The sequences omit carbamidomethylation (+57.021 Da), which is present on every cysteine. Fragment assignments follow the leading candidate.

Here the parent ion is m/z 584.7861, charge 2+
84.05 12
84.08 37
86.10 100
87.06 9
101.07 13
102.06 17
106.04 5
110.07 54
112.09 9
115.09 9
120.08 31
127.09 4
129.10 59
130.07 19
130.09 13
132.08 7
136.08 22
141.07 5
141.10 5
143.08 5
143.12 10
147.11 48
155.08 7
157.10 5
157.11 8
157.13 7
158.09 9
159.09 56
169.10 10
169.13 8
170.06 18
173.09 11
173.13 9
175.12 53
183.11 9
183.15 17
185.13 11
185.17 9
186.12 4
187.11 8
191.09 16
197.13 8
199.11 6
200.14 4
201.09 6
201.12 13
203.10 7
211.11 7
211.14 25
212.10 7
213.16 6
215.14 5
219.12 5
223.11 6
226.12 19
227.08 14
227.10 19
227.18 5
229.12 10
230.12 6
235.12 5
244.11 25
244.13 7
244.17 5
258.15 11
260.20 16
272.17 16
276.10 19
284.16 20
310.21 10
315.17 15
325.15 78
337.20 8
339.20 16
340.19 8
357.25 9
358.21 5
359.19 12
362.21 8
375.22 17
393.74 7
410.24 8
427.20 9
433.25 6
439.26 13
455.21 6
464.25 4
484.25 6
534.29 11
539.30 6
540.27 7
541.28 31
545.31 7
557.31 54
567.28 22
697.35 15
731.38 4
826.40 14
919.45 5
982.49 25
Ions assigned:
mz,ion
147.11,y1 +K
362.21,y3 +SQ
433.25,y4 +A
534.29,y5 +T
697.35,y6 +Y
826.40,y7 +E
982.49,y9 +GV
244.11,b2 +WG
129.10,y1-H2O
130.09,y1-NH3
258.15,y2-NH3
84.05,E-H2O immonium
84.08,K-NH3 immonium
101.07,Q immonium
102.06,E immonium
136.08,Y immonium
159.09,W immonium
Proposed peptide: WGVEYTASQK
Confidence in the match: 0.99
Chemical formula: C53H77N13O17
Precursor error: +1.4 ppm
Bond coverage: 8 of 9
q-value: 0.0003
Organism: Streptomyces rimosus
Neutral mass: 1167.558 Da

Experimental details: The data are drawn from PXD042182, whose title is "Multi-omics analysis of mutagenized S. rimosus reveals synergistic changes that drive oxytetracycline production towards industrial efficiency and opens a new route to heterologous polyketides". The sample was sourced from Streptomyces rimosus subsp. rimosus. Conditions of this sample: material: cells. Digestion: trypsin. Instrument = Q Exactive HF. Fragment peaks have been charge-reduced to 1+ wherever their charge could be determined.